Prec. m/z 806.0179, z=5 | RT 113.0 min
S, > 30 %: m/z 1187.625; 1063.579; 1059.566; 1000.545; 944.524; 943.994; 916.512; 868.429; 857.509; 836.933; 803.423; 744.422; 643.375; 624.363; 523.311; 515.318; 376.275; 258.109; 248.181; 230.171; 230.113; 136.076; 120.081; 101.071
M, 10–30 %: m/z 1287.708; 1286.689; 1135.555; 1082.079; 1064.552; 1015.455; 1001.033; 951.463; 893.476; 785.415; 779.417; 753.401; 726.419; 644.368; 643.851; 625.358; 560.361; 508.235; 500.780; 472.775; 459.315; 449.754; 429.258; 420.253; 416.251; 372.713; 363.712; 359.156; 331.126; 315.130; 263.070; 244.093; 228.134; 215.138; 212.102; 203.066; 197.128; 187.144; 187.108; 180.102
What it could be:
1. [TMT6plex]-WVQTLSDQVQEGVLNTQVTQELTALM[Oxidation]DETM[Oxidation]K[TMT6plex] | 99%
Modifications: a TMT 6/10/11-plex tag on the N-terminus, oxidation on M26, oxidation on M30 and a TMT 6/10/11-plex tag on K31; Chemical formula: C167[13C]8H287N41[15N]2O60S2; Theoretical neutral mass: 4025.0379 Da; Bonds covered: 14 of 30; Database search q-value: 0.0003; Measured neutral mass: 4025.053 Da; Order taken from the database: S6-D7, Q10-L25
What each peak is:
  744.422 b4
  376.275 y1
  857.509 b5
  643.375 b3
  1187.625 b8
  624.363 y3
  101.071 imm(Q)
  868.429 y5
  523.311 y2
  1059.566 b7
  515.318 b2
  230.171 tag ion
  1286.689 b9
  331.126 int. SDQ
  951.463 y6-CH4SO
  1015.455 y6
  560.361 y3-CH4SO
  753.401 y4
  726.419 b4-H2O
  359.156 int. TQE
  459.315 y2-CH4SO
  1064.552 y7-CH4SO
  315.130 int. QEG
  416.251 b1
  508.235 y6^2
  625.358 b3-H2O

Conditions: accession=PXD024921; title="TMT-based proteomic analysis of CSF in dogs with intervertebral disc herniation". organism=Canis lupus familiaris. Recorded for this sample: material: cerebrospinal fluid; multiplexed groups: intervertebral disc herniation and healthy control, with pooled internal standard. The sample was digested using trypsin. Data acquired on Q Exactive Plus.